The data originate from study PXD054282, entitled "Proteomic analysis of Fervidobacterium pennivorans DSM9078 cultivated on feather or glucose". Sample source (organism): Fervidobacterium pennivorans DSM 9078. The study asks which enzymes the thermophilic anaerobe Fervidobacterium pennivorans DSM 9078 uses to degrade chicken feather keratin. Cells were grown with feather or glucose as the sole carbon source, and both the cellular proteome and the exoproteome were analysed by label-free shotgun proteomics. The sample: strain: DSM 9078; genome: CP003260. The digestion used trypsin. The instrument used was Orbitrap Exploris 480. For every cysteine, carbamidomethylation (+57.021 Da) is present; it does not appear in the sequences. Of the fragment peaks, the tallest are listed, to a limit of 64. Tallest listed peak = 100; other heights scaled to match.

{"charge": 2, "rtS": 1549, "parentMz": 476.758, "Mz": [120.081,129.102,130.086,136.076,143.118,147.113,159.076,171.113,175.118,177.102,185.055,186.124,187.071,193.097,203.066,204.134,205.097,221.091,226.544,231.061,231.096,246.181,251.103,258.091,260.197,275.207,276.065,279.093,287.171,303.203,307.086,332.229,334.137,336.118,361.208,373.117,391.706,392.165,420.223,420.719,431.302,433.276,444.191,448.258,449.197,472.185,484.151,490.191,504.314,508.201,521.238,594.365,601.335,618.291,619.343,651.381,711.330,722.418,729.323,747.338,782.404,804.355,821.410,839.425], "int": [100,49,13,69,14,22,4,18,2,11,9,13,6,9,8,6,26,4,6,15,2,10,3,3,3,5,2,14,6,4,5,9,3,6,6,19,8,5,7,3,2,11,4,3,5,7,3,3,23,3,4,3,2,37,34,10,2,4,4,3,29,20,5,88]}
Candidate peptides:
1. LGYDATGKK, 0.99
Calculated monoisotopic mass: 951.5025 Da; Bonds covered: 8 of 8; Source protein: ABC-type dipeptide transport system, periplasmic component (Ferpe_1837, H9UEE5); Location: 22-30; Precursor neutral mass: 951.501 Da
Annotated peaks:
m/z 129.102: y1-H2O
m/z 130.086: y1-NH3
m/z 136.076: Imm-Y
m/z 143.118: a2
m/z 147.113: y1
m/z 159.076: internal-TG
m/z 171.113: b2
m/z 186.124: internal-GK
m/z 187.071: internal-DA
m/z 193.097: internal-GY-CO
m/z 221.091: internal-GY
m/z 275.207: y2
m/z 287.171: internal-TGK
m/z 332.229: y3
m/z 336.118: internal-GYD
m/z 391.706: y7++
m/z 433.276: y4
m/z 504.314: y5
m/z 601.335: y6-H2O
m/z 619.343: y6
m/z 782.404: y7
m/z 821.410: y8-H2O
m/z 839.425: y8